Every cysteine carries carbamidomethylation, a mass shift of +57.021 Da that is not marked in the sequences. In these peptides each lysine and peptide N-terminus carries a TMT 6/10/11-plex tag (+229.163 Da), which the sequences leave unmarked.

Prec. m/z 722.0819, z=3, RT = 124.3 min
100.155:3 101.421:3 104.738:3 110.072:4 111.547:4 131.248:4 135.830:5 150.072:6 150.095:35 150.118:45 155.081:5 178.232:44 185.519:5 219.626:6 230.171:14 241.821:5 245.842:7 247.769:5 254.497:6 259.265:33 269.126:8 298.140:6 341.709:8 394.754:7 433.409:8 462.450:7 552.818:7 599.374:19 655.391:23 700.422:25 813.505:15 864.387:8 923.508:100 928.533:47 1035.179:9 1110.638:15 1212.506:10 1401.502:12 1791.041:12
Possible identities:
* LAGQTIDVTLPGNPVAVGGR | very likely, 90%
Chemical formula: C92[13C]4H163N26[15N]O29
Calculated monoisotopic mass: 2163.2215 Da
Mass error: +1.1 ppm
Matched intensity: 46%
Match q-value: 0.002
Protein match: Phenylalanine--tRNA ligase alpha subunit (pheS, P17921)
Location: 88-107
Species: Bacillus subtilis
Residues whose order the peaks leave open: L1-Q4, V8-L10, P11-N13, P14-R20
Peak identities: 923.508 y10+, 928.533 b7+, 700.422 b5+, 655.391 y7+, 599.374 b4+, 813.505 b6+, 1110.638 b9-H2O+, 230.171 whole tag, 269.126 int PGN, 155.081 int PG

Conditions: Biological source: Bacillus subtilis PY79. Recorded for this sample: strain: PY79; material: mature spores; extract: high pH reversed-phase peptide fraction; fraction: 6. The peptides result from digestion with trypsin. Data were collected on Orbitrap Fusion.